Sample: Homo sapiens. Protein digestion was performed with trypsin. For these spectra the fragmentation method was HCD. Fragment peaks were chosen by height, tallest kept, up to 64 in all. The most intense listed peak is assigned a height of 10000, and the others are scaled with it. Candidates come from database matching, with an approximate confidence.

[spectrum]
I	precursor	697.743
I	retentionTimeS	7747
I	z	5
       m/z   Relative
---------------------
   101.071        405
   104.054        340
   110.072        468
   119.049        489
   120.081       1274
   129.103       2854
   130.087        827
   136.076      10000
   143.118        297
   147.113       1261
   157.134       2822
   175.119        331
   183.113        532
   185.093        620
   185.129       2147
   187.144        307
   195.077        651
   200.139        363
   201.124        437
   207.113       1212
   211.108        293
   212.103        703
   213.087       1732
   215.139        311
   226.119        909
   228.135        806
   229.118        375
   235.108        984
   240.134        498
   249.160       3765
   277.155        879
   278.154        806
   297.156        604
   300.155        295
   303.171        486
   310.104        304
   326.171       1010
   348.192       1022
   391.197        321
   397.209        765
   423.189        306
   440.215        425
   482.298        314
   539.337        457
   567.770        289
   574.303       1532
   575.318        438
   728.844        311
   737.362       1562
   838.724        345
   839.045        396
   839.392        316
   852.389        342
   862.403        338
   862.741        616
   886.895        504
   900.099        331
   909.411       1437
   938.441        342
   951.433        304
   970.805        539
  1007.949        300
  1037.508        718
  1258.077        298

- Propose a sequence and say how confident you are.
  LAYINPDLALEEKNKGNEC(+57.02)FQKGDYPQAMK
Certainty: 0.99

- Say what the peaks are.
  136.076 Y immonium | 249.160 int YI-CO | 129.103 y1-H2O | 157.134 a2 | 185.129 b2 | 213.087 int PD | 737.362 y6 | 574.303 y5 | 909.411 y8 | 120.081 F immonium | 147.113 y1 | 207.113 int AY-CO | 348.192 b3 | 326.171 int PDL | 235.108 int AY | 226.119 int PQ | 277.155 int YI | 130.087 y1-NH3 | 228.135 int IN | 278.154 y2 | 397.209 int PDLA | 1037.508 y9 | 212.103 int NP | 185.093 int PD-CO | 862.741 y22^3+ iso1 | 297.156 int PQA | 970.805 y25^3+ | 886.895 y15^2+ | 575.318 b5 | 201.124 int DL-CO | 440.215 int INPD | 101.071 Q immonium | 229.118 int DL | 200.139 int IN-CO | 838.724 y21^3+ | 938.441 y24^3+ | 852.389 y7 | 104.054 M immonium | 862.403 y22^3+ | 900.099 y23^3+ | 391.197 int YIN | 1007.949 y17^2+ | 300.155 int DLA

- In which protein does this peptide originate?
  Stress-induced-phosphoprotein 1 (STIP1, P31948), residues 352 to 381.